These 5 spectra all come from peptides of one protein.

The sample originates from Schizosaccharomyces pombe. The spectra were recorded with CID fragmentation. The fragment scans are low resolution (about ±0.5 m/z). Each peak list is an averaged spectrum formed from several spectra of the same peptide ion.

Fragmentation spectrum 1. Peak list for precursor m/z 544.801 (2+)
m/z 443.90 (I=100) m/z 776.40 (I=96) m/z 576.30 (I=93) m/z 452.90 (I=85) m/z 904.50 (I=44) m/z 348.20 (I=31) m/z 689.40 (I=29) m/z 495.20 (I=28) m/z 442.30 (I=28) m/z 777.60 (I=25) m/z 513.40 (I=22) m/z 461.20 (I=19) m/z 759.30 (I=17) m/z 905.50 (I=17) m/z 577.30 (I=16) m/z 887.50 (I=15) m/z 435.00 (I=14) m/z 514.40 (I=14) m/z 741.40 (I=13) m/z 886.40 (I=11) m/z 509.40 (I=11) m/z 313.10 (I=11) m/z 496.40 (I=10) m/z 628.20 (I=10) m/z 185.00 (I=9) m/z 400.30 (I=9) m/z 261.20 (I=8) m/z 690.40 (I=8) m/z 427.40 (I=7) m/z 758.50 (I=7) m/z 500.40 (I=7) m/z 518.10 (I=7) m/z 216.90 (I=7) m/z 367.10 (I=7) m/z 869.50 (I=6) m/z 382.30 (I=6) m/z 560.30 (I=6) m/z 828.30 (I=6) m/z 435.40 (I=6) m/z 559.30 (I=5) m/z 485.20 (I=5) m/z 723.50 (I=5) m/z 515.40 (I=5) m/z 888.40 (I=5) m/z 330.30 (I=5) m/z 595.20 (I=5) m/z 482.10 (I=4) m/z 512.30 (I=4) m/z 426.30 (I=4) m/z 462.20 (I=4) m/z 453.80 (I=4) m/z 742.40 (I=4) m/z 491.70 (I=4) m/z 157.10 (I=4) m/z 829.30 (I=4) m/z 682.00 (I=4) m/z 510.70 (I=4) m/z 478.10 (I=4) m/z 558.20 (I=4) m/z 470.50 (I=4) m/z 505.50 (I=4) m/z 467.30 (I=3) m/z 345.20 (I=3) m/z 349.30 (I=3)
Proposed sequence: ALQSIDLSNK
Conf.: 99%
Other possibilities: none
Matched peaks: 443.90 [y8-18^2], 776.40 [y7], 576.30 [y5], 452.90 [y8^2], 904.50 [y8], 348.20 [y3], 689.40 [y6], 495.20 [b5-18], 777.60 [y7 isotope], 513.40 [b5], 461.20 [y4], 759.30 [y7-17], 905.50 [y8 isotope], 577.30 [y5 isotope], 887.50 [y8-17], 741.40 [b7], 886.40 [y8-18], 509.40 [y9^2], 313.10 [b3], 496.40 [b5-18 isotope], 628.20 [b6], 185.00 [b2], 400.30 [b4], 261.20 [y2], 690.40 [y6 isotope], 382.30 [b4-18], 559.30 [y5-17], 888.40 [y8-17 isotope], 462.20 [y4 isotope], 742.40 [b7 isotope], 157.10 [a2], 558.20 [y5-18], 345.20 [y6^2]

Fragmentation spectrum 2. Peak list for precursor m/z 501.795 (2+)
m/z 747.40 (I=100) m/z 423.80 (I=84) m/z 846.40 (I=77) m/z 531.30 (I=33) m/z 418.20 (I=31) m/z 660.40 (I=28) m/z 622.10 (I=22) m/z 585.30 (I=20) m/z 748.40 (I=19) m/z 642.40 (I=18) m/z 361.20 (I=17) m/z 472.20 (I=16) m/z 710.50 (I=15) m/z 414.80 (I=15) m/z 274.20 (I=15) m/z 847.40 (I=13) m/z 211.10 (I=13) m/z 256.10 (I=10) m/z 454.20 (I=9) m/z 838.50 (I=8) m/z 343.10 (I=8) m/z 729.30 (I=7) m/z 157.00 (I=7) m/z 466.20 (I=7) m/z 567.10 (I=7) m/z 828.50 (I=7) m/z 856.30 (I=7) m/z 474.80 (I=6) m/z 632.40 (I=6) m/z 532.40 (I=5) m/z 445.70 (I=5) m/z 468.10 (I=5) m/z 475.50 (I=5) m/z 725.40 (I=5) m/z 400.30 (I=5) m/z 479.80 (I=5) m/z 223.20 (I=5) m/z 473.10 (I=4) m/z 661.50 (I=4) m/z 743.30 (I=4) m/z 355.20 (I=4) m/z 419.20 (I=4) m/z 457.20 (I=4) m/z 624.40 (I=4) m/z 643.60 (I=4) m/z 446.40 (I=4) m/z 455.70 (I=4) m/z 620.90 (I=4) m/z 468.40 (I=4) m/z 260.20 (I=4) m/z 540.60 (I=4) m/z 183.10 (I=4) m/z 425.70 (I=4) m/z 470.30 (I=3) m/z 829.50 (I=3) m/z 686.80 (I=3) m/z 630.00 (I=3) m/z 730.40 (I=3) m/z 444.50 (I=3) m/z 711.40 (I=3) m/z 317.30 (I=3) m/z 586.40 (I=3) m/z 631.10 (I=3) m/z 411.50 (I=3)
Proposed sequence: GVVSELGTIK
Conf.: 99%
Other possibilities: none
Matched peaks: 747.40 [y7], 423.80 [y8^2], 846.40 [y8], 531.30 [y5], 418.20 [y4], 660.40 [y6], 585.30 [b6], 748.40 [y7 isotope], 642.40 [b7], 361.20 [y3], 472.20 [b5], 414.80 [y8-18^2], 847.40 [y8 isotope], 256.10 [b3], 454.20 [b5-18], 838.50 [b9-18], 729.30 [y7-18], 157.00 [b2], 532.40 [y5 isotope], 725.40 [b8-18], 400.30 [y4-18], 473.10 [b5 isotope], 661.50 [y6 isotope], 743.30 [b8], 419.20 [y4 isotope], 643.60 [b7 isotope], 260.20 [y2], 586.40 [b6 isotope]

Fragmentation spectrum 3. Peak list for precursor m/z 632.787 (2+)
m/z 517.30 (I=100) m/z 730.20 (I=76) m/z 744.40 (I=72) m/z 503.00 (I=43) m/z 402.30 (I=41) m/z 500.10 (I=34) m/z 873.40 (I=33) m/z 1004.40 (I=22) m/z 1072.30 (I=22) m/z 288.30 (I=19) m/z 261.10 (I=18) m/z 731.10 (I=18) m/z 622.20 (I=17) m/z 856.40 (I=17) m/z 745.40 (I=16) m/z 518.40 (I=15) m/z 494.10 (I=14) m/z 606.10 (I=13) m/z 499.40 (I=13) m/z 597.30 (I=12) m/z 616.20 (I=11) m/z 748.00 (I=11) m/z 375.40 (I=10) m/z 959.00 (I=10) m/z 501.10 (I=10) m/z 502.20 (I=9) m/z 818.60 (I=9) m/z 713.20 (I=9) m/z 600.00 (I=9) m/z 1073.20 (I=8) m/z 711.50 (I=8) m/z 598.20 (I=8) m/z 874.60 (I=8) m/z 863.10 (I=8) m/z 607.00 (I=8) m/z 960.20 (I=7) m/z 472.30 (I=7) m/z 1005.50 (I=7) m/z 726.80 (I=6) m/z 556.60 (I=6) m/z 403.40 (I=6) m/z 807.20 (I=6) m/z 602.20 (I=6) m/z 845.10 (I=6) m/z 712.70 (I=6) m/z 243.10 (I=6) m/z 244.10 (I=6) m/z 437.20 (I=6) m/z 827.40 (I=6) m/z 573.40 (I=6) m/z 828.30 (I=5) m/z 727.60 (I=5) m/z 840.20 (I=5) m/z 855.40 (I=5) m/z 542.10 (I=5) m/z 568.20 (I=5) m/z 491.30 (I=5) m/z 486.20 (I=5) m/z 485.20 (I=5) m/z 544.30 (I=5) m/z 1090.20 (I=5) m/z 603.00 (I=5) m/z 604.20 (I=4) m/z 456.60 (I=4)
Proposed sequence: EMMENLDNLR
Conf.: 99%
Other possibilities: none
Matched peaks: 517.30 [y4], 730.20 [b6-18], 744.40 [y6], 503.00 [y8^2], 402.30 [y3], 873.40 [y7], 1004.40 [y8], 288.30 [y2], 261.10 [b2], 731.10 [b6-18 isotope], 856.40 [y7-17], 745.40 [y6 isotope], 518.40 [y4 isotope], 874.60 [y7 isotope], 1005.50 [y8 isotope], 403.40 [y3 isotope], 243.10 [b2-18], 437.20 [y7^2], 855.40 [y7-18]

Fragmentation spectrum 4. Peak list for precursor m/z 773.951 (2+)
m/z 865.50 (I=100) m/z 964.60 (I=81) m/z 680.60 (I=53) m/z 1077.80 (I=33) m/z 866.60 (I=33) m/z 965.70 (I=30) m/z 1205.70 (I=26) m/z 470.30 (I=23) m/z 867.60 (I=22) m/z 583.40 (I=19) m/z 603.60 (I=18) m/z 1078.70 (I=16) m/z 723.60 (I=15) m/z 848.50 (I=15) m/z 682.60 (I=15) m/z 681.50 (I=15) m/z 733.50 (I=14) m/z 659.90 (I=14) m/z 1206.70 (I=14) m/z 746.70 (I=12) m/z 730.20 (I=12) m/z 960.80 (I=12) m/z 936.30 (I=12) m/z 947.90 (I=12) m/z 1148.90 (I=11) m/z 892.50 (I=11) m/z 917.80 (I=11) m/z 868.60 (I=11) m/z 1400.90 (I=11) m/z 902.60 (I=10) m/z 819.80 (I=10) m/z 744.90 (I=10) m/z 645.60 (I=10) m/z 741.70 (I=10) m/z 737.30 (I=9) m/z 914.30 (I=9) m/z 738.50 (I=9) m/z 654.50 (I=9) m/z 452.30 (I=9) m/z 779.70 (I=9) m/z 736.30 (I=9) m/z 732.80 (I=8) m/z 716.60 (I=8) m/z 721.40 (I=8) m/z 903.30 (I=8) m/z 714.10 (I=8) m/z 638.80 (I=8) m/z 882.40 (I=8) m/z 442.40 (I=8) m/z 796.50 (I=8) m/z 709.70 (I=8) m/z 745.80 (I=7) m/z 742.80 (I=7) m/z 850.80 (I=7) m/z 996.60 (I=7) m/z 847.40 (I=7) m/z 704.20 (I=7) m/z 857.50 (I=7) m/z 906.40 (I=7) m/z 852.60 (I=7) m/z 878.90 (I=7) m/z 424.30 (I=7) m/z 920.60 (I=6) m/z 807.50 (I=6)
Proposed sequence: DLIGALVNAPLSVHK
Conf.: 99%
Other possibilities: none
Matched peaks: 865.50 [y8], 964.60 [y9], 680.60 [y6], 1077.80 [y10], 866.60 [y8 isotope], 965.70 [y9 isotope], 1205.70 [y12], 470.30 [y4 or b5], 583.40 [b6 or y5], 603.60 [y12^2], 1078.70 [y10 isotope], 848.50 [y8-17], 682.60 [b7], 681.50 [y6 isotope], 733.50 [y7-18], 659.90 [y13^2], 1206.70 [y12 isotope], 1400.90 [b14], 654.50 [a7], 452.30 [b5-18 or y4-18], 716.60 [y14^2], 442.40 [a5], 796.50 [b8], 847.40 [y8-18], 424.30 [y8-18^2]

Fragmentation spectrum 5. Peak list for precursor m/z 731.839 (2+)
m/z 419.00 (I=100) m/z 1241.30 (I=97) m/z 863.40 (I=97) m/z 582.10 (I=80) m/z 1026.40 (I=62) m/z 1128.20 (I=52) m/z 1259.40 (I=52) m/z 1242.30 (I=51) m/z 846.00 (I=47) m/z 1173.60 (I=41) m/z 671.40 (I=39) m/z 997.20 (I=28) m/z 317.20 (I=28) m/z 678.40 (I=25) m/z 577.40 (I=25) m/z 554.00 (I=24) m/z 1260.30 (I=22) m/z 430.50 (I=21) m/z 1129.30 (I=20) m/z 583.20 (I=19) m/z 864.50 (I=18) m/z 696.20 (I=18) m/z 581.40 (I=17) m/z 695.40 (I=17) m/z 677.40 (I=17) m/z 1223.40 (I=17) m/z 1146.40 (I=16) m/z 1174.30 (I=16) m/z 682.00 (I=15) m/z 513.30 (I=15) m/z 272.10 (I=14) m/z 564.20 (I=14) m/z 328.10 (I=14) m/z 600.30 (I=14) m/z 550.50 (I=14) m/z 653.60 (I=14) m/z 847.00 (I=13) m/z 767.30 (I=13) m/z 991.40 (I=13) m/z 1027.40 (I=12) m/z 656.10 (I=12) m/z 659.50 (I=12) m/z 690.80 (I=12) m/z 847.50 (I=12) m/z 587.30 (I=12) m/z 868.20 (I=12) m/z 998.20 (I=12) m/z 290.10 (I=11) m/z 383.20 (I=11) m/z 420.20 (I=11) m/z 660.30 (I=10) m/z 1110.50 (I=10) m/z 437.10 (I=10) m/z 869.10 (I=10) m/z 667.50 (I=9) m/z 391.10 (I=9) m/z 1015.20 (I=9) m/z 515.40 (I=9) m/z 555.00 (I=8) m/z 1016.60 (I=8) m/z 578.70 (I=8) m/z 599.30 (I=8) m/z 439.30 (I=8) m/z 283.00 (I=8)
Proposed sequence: EC(cam)FYQGTM(ox)IIGK
Conf.: 99%
Other possibilities: none
Matched peaks: 419.00 [b3-18], 863.40 [y8], 582.10 [b4-18], 1026.40 [y9], 1259.40 [b10], 1173.60 [y10], 317.20 [y3], 678.40 [y6], 577.40 [y5], 1260.30 [b10 isotope], 430.50 [y4], 583.20 [b4-18 isotope], 864.50 [y8 isotope], 1146.40 [b9], 272.10 [b2-18], 600.30 [b4], 767.30 [b6-18], 1027.40 [y9 isotope], 587.30 [y10^2], 290.10 [b2], 437.10 [b3], 667.50 [y11^2]

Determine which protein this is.
Putative leucine--tRNA ligase, cytoplasmic (lrs1, Q10490).

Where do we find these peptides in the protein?
ALQSIDLSNK (303-312), GVVSELGTIK (372-381), DLIGALVNAPLSVHK (384-398), ECFYQGTMIIGK (494-505), EMMENLDNLR (797-806).

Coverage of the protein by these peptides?
The coverage comes to 57 of 1111 residues, or 5%.